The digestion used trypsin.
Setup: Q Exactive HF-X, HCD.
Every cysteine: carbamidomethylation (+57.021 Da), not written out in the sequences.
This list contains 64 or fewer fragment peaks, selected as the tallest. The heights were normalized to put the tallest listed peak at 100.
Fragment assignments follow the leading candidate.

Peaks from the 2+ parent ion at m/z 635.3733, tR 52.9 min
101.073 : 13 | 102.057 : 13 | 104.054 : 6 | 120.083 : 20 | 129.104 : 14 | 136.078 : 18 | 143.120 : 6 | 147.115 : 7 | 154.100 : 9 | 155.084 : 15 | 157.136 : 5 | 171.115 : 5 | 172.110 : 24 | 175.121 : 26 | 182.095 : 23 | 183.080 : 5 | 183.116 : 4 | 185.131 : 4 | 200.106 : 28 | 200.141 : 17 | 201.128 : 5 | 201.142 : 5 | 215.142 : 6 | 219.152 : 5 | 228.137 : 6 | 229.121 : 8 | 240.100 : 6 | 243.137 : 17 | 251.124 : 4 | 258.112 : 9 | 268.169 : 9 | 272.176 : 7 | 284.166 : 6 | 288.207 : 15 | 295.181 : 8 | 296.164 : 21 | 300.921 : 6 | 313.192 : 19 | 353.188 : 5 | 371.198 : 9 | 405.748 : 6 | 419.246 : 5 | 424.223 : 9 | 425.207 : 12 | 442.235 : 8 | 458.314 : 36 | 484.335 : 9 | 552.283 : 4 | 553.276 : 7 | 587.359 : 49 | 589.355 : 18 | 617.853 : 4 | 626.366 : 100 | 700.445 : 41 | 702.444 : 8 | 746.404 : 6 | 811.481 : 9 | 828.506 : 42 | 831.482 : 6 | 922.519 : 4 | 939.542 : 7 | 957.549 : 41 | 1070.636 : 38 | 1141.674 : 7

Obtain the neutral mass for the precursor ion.
The m/z less the proton mass (1.00728), all multiplied by 2, is 1268.732 Da.

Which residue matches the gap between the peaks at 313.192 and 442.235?
The residue mass of glutamate (E) is 129.043, which matches the gap of 129.043.

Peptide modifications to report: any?
No modification to report.

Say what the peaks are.
626.366 is precursor-H2O++, 587.359 is y(5)+, 828.506 is y(7)+, 700.445 is y(6)+, 957.549 is y(8)+, 1070.636 is y(9)+, 458.314 is y(4)+, 200.106 is b(2)+, 175.121 is y(1)+, 172.110 is a(2)+, 182.095 is b(2)-H2O+, 296.164 is b(3)-NH3+, 313.192 is b(3)+, 243.137 is int. LE, 288.207 is y(2)+, 102.057 is Imm-E, 101.073 is a(1)+, 425.207 is b(4)-NH3+, 424.223 is b(4)-H2O+, 371.198 is int. LEQ, 811.481 is y(7)-NH3+, 258.112 is int. EQ, 295.181 is b(3)-H2O+, 442.235 is b(4)+, 1141.674 is y(10)+, 939.542 is y(8)-H2O+, 405.748 is y(7)-H2O++, 215.142 is int. LE-CO, 143.120 is int. GI-CO, 240.100 is int. EQ-H2O, 183.080 is b(2)-NH3+, 353.188 is int. LEQ-H2O, 157.136 is int. AL-CO, 171.115 is int. GI, 552.283 is b(5)-H2O+, 185.131 is int. AL

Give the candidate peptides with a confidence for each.
QALEQIEGIIR [0.99]

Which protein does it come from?
D-3-phosphoglycerate dehydrogenase (BTBSAS_20202, A0A2X0RND6, Brochothrix thermosphacta), residues 377 to 387 (other genes whose proteins hold it: 1).

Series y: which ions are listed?
y1, y2, y4, y5, y6, y7, y8, y9 and y10.

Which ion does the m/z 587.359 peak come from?
That peak, m/z 587.359, is y(5)+: the last 5 residues (EGIIR), charge 1+.